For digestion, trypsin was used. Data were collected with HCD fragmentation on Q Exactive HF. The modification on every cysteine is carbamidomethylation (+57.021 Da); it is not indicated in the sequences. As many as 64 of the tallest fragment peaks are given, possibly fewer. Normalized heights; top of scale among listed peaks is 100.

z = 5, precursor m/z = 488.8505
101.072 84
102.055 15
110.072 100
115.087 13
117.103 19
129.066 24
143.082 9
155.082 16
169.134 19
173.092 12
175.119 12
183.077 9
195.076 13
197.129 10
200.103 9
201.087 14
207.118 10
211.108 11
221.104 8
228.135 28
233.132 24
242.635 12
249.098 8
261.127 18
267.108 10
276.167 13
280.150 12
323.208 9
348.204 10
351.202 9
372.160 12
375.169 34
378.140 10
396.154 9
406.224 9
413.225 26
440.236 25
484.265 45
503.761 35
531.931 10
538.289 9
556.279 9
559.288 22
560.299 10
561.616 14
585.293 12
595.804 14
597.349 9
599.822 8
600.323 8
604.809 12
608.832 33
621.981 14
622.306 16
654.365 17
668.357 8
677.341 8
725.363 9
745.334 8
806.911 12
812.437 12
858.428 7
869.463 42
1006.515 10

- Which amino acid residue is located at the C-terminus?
  R = arginine.

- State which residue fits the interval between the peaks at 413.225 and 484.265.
  Here the gap is 71.040, a match for alanine (A) with its residue mass of 71.037.

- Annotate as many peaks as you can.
  101.072	imm. Q
102.055	imm. E
110.072	imm. H
115.087	int. AA-CO
143.082	int. AA
173.092	int. AE-CO
175.119	y1+
183.077	int. AE-H2O
200.103	int. AQ
201.087	int. AE
207.118	y3++
211.108	b2-NH3+
228.135	b2+
233.132	int. M[+15.9949]L-CO
242.635	y4++
249.098	int. EH-H2O
261.127	int. M[+15.9949]L
267.108	int. EH
276.167	y2+
348.204	int. HPL
375.169	b3+
378.140	int. EEH-H2O
396.154	int. EEH
406.224	y12+++
413.225	y3+
484.265	y4+
503.761	y10++
559.288	b5+
560.299	y11++
561.616	y16+++
585.293	y17+++
597.349	y5+
599.822	y12-H2O++
600.323	y12-NH3++
608.832	y12++
654.365	y6+
668.357	y13-H2O++
812.437	y8+
869.463	y9+
1006.515	y10+

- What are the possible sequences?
  1) VQM[+15.9949]LAQAAEEHPLHGGTGIAHTR - very high

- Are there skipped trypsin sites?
  Zero missed sites.

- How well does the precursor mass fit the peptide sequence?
  That is an error of +3.4 ppm, since the calculated m/z is 488.8488.

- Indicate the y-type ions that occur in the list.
  y1, y2, y3, y4, y5, y6, y8, y9, y10, y11, y12, y16 and y17.

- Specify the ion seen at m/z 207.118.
  The peak at m/z 207.118 is assigned to y3++, which represents the last 3 residues (HTR), charge 2+.